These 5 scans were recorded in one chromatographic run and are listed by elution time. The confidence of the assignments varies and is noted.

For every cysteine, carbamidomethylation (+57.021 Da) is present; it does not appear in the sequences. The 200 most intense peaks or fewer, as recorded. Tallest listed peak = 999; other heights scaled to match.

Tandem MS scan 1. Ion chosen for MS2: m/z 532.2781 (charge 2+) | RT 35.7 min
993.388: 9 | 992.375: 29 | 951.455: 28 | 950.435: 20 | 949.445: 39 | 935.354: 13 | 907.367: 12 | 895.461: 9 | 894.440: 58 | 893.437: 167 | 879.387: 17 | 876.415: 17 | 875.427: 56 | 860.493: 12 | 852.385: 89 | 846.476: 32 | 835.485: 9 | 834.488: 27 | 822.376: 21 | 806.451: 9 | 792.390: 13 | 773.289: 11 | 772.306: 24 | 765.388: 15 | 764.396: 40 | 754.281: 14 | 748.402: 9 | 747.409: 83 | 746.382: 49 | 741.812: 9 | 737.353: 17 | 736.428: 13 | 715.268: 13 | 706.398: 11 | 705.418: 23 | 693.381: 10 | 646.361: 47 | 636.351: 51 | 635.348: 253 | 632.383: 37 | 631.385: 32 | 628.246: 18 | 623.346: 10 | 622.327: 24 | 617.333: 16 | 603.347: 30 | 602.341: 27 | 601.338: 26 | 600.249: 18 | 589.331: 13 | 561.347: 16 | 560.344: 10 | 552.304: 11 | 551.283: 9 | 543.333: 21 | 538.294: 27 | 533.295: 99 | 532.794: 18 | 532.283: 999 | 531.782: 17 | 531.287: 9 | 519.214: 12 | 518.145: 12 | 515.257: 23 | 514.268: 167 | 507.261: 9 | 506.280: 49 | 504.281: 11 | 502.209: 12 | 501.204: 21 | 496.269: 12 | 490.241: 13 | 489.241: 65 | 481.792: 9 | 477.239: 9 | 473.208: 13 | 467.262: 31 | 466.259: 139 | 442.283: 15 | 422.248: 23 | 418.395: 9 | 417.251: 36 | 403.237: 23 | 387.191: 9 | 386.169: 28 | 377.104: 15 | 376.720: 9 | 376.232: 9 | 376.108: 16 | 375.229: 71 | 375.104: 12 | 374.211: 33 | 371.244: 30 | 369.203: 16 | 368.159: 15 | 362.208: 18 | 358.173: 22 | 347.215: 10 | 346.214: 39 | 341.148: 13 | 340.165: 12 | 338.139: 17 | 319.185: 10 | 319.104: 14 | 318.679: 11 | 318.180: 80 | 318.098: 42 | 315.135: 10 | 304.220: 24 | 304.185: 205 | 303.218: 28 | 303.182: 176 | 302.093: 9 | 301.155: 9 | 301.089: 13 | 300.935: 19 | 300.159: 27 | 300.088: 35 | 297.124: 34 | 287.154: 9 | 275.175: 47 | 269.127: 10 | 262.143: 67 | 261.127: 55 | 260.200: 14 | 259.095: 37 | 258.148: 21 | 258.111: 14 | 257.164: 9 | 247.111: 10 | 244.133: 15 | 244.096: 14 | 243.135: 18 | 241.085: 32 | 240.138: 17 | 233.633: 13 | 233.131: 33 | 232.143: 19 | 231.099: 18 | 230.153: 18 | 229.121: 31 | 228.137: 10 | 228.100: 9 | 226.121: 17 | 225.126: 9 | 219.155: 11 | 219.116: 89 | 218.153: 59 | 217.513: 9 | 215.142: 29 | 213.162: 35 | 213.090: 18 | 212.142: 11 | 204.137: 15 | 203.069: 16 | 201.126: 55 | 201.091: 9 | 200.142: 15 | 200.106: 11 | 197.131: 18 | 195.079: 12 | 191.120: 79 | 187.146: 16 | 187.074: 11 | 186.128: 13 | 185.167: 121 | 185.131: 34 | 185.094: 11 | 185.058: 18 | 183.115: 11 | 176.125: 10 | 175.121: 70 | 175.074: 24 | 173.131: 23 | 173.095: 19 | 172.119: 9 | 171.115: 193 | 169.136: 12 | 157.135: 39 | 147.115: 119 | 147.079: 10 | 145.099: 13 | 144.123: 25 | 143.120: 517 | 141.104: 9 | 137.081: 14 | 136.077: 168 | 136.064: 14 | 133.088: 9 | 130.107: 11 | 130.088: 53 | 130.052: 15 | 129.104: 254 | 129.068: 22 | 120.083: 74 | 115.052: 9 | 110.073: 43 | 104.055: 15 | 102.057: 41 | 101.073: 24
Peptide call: AVEEPYLDK
Confidence: very high
Modifications: none
Matched peaks: 143.120: a2, 129.104: y1-H2O, 635.348: y5, 171.115: b2, 136.077: imm Y, 893.437: y7, 147.115: y1, 318.180: y5++, 375.229: y3, 262.143: y2, 489.241: int PYLD, 894.440: y7 isotope, 875.427: y7-H2O, 130.088: y1-NH3, 636.351: y5 isotope, 746.382: y6-H2O, 102.057: imm E, 764.396: y6, 374.211: int PYL, 300.159: b3, 538.294: y4, 144.123: a2 isotope, 876.415: y7-NH3, 617.333: y5-H2O, 244.133: y2-H2O, 137.081: imm Y isotope, 490.241: int PYLD isotope, 519.214: int EEPY, 318.679: y5++ isotope, 130.107: y1-H2O isotope, 172.119: b2 isotope, 376.232: y3 isotope
Probably mixed in: DSDIATIAQK, charge 2, m/z 531.28; its peaks: 203.069: b2, 275.175: y2, 318.098: b3, 346.214: y3, 560.344: y5, 631.385: y6

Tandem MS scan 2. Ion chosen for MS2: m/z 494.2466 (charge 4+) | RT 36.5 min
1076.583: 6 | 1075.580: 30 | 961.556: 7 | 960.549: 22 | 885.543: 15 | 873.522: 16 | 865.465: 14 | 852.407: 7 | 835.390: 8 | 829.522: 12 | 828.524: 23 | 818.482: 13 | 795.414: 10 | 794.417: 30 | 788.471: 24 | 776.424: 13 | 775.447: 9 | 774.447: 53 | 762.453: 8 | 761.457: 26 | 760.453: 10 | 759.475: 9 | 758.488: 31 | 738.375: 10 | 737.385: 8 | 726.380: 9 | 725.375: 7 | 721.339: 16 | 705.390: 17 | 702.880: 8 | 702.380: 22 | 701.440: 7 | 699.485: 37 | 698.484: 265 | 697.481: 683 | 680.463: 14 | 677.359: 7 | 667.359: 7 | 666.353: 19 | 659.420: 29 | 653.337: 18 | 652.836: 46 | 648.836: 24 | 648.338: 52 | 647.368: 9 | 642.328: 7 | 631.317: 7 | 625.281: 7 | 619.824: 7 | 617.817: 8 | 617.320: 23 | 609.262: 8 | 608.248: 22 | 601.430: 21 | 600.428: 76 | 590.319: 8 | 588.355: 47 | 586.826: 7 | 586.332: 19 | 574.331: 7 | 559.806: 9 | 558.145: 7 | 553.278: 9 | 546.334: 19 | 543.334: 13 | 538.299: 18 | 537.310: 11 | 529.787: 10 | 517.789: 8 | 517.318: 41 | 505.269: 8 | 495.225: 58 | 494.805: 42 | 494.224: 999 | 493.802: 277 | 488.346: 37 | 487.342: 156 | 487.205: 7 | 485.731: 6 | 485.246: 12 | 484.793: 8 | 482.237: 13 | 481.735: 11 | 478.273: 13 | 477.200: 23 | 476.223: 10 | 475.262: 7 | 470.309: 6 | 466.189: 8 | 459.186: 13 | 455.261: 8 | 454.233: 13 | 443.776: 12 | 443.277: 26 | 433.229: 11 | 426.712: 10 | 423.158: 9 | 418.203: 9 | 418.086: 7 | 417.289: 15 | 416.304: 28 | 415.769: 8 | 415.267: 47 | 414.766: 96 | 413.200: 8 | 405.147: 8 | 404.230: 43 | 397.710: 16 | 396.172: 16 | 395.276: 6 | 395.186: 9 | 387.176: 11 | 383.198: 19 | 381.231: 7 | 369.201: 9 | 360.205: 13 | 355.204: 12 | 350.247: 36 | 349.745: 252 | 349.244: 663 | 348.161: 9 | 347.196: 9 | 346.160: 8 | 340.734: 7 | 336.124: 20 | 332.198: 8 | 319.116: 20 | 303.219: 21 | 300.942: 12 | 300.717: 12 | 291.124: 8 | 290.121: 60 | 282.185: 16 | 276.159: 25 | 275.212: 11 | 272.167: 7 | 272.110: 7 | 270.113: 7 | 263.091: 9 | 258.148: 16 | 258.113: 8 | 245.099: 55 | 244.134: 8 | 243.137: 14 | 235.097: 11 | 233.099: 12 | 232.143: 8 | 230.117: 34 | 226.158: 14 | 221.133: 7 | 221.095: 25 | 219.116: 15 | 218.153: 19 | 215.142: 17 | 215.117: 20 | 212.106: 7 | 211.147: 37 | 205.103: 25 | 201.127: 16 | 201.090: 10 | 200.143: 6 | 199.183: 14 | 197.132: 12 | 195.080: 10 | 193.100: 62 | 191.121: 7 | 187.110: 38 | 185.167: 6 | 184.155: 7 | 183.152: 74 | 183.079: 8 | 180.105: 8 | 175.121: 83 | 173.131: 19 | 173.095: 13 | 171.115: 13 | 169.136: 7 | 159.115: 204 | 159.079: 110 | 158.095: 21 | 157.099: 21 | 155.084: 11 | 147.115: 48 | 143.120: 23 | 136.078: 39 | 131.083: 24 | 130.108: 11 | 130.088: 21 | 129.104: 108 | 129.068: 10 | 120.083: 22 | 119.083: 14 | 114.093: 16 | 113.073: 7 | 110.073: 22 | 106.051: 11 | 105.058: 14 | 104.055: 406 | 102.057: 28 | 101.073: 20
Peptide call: QFHPDINQEAGAEDKFK
Confidence: high
Modifications: none
Matched peaks: 129.104: y1-H2O, 648.338: y5-H2O, 147.115: y1, 794.417: y7, 102.057: imm E, 120.083: imm F, 608.248: b5-NH3, 110.073: imm H, 130.088: y1-NH3, 101.073: a1, 666.353: y5, 396.172: b3-NH3, 721.339: b6-NH3, 397.710: y7++, 482.237: b8-H2O++ isotope, 433.229: y8++, 537.310: y4, 130.108: y1-H2O isotope, 481.735: b8-H2O++, 426.712: b7++, 738.375: b6, 795.414: y7 isotope, 369.201: y6++, 395.186: b3-H2O, 413.200: b3, 835.390: b7-NH3, 737.385: y6, 852.407: b7, 625.281: b5, 667.359: y5 isotope
Probably mixed in: TGMPIALKR, charge 2, m/z 493.80; its peaks: 159.079: b2, 175.121: y1, 290.121: b3, 303.219: y2, 387.176: b4, 416.304: y3, 487.342: y4, 600.428: y5, 697.481: y6, 828.524: y7, 885.543: y8

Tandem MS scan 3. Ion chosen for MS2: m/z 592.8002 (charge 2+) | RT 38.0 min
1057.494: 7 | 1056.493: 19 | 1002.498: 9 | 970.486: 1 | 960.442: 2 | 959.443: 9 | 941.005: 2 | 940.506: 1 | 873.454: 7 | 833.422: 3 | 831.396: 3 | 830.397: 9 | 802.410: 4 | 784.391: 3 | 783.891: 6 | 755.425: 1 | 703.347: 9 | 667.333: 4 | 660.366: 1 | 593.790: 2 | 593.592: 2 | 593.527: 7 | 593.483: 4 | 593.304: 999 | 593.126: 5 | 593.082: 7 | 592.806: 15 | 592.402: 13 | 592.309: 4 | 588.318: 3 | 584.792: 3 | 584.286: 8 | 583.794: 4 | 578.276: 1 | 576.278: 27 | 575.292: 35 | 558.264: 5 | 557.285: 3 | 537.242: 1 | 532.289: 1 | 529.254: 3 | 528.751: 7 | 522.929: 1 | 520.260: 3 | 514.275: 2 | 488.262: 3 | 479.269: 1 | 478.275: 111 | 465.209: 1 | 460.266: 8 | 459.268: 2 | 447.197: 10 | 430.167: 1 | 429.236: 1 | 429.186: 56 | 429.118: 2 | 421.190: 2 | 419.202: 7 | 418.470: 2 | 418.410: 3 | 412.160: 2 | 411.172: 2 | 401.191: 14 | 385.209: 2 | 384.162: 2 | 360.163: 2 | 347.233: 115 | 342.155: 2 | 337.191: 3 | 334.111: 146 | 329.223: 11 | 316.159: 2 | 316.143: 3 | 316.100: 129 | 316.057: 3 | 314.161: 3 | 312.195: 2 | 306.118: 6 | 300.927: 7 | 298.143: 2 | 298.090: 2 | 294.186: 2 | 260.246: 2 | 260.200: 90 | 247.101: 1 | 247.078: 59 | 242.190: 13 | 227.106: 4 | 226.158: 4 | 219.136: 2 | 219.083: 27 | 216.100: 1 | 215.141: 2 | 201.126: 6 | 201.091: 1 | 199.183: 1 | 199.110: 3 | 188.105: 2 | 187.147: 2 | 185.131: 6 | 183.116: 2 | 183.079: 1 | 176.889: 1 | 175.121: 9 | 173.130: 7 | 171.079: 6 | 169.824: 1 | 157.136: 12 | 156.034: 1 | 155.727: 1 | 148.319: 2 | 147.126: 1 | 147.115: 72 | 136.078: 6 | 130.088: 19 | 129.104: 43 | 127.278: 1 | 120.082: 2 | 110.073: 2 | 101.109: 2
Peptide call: KPEYFVMDR
Confidence: high
Modifications: none
Matched peaks: 1056.493: y8, 830.397: y6, 175.121: y1, 959.443: y7, 584.286: parent-NH3++, 1057.494: y8 isotope, 528.751: y8++, 136.078: imm Y, 226.158: b2, 667.333: y5, 583.794: parent-H2O++, 520.260: y4, 337.191: b3-H2O, 529.254: y8++ isotope, 831.396: y6 isotope, 584.792: parent-NH3++ isotope, 101.109: a1, 120.082: imm F, 960.442: y7 isotope, 421.190: y3

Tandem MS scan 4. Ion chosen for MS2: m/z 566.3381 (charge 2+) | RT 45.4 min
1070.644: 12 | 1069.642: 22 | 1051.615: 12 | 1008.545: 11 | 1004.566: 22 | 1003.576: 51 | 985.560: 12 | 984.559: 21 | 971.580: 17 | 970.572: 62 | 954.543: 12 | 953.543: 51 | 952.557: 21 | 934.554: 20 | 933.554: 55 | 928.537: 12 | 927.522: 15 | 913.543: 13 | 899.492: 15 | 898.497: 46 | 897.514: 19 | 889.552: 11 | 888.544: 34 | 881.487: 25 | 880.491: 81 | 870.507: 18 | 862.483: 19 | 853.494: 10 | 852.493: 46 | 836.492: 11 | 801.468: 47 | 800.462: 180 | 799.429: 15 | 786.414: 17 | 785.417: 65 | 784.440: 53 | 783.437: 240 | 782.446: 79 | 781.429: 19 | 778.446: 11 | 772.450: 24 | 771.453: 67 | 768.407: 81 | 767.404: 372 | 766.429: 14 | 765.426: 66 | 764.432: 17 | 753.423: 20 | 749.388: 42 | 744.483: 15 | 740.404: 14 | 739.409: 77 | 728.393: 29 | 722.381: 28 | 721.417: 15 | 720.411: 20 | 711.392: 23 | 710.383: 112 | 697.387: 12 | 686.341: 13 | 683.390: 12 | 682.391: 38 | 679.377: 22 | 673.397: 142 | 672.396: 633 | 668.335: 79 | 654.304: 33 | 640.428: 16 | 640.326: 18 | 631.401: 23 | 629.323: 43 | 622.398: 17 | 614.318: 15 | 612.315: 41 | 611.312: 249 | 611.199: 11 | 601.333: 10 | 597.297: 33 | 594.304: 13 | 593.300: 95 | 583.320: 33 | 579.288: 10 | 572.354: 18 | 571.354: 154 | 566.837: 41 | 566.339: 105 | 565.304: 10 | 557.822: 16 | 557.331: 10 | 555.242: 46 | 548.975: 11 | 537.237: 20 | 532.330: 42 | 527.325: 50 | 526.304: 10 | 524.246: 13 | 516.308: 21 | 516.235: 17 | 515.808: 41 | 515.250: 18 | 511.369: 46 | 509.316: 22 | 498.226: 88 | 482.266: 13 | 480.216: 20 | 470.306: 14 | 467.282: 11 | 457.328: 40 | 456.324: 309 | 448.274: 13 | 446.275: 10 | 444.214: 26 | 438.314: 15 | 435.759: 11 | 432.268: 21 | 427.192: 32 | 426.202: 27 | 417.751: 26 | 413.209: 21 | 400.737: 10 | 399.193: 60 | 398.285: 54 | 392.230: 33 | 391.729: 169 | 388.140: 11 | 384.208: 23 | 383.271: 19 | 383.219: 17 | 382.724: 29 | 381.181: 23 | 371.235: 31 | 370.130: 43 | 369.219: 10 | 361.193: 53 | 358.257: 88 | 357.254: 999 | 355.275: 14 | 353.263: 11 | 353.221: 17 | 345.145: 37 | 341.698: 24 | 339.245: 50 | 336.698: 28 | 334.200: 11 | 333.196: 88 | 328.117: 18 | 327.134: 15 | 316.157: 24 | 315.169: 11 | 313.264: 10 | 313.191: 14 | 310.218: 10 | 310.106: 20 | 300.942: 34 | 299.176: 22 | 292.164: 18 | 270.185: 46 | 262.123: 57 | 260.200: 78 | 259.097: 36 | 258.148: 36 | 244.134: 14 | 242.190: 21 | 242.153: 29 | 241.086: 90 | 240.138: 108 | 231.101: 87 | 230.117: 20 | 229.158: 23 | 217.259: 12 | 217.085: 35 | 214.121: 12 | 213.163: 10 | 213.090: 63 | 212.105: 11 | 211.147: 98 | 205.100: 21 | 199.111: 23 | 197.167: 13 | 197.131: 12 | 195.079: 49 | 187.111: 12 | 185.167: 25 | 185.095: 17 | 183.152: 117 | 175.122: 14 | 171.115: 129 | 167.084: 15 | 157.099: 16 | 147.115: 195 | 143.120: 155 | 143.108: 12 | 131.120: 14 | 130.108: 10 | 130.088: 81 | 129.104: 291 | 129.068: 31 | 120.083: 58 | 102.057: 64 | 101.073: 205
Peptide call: unidentified

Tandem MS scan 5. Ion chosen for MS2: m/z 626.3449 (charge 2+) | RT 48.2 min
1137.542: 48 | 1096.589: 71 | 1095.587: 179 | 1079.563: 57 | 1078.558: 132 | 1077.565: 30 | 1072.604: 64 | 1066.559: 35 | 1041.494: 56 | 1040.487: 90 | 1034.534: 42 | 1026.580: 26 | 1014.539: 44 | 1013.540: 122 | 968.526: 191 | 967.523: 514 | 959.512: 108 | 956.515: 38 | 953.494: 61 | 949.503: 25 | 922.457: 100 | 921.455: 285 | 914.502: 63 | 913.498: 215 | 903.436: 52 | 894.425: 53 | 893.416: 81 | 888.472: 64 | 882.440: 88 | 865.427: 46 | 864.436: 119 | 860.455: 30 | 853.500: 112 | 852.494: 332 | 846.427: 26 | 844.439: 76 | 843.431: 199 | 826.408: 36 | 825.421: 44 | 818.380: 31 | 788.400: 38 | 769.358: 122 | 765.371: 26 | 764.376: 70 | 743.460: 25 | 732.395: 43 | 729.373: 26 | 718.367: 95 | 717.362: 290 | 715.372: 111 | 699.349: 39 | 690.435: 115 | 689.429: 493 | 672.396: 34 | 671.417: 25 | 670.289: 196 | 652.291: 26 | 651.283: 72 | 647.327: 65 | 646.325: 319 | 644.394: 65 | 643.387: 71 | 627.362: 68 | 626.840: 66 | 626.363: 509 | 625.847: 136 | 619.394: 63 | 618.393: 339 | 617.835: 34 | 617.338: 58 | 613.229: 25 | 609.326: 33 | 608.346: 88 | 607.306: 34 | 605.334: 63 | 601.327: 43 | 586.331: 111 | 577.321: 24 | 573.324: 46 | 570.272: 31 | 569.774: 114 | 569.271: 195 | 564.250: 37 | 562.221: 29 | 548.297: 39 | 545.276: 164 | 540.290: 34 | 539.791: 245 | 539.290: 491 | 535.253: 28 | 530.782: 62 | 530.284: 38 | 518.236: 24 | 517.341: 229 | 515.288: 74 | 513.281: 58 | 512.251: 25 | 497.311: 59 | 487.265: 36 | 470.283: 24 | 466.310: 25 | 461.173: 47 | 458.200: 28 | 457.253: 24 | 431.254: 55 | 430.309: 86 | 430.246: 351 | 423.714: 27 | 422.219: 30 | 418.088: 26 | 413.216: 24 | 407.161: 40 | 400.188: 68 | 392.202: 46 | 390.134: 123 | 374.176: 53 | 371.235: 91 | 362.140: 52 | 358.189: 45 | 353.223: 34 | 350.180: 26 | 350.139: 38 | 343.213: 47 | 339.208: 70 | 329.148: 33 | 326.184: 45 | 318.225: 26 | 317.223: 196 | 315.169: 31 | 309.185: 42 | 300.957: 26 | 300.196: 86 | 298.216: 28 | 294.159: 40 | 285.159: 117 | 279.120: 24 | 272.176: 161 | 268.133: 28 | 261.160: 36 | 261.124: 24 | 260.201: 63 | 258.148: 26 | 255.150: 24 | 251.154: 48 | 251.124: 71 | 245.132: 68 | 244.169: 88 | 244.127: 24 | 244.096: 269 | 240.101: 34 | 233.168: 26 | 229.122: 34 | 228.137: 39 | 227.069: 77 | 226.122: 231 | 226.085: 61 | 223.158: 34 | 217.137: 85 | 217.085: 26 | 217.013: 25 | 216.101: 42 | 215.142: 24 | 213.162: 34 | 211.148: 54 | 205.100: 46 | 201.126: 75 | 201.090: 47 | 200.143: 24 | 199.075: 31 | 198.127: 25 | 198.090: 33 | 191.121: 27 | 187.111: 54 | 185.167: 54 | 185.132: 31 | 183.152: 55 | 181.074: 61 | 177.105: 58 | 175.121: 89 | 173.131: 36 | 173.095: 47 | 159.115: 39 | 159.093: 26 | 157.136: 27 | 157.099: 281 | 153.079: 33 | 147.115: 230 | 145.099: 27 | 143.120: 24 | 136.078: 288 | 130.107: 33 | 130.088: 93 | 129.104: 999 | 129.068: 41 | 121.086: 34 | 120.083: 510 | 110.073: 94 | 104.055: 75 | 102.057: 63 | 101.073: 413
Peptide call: GVQDYATSLGLK
Confidence: high
Modifications: none
Matched peaks: 129.104: a2, 967.523: y9, 689.429: y7, 539.290: y10-H2O++, 101.073: imm Q, 618.393: y6, 852.494: y8, 136.078: imm Y, 157.099: b2, 539.791: y10-H2O++ isotope, 147.115: y1, 517.341: y5, 317.223: y3, 968.526: y9 isotope, 1095.587: y10, 1078.558: y10-NH3, 285.159: b3, 690.435: y7 isotope, 853.500: y8 isotope, 130.088: y1-NH3, 371.235: int SLGL, 300.196: y3-NH3, 430.309: y4, 1096.589: y10 isotope, 400.188: b4, 619.394: y6 isotope, 260.201: y2, 617.338: parent-H2O++, 1079.563: y10-NH3 isotope, 407.161: int QDY, 548.297: y10++, 350.139: int DYA, 672.396: y7-NH3, 540.290: y10-H2O++ 2nd isotope, 617.835: parent-H2O++ isotope, 130.107: a2 isotope, 1077.565: y10-H2O, 268.133: b3-NH3, 258.148: int SLG, 318.225: y3 isotope, 671.417: y7-H2O
Probably mixed in: IPFELSGDMNK, charge 2, m/z 625.82; its peaks: 211.148: b2, 261.160: y2, 392.202: y3, 487.265: b4, 564.250: y5, 651.283: y6, 764.376: y7, 893.416: y8, 1040.487: y9, 1137.542: y10

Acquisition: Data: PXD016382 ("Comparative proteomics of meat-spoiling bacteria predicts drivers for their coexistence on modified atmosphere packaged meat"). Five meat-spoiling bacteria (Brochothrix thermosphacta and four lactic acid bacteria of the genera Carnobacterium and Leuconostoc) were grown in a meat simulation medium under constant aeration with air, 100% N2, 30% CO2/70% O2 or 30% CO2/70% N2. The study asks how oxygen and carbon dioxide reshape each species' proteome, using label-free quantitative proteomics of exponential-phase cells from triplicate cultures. Experimental condition: material: bacterial cells; medium: meat simulation medium; time: exponential growth phase. The proteins were cleaved with trypsin. Instrument: Q Exactive HF-X; fragmentation: HCD.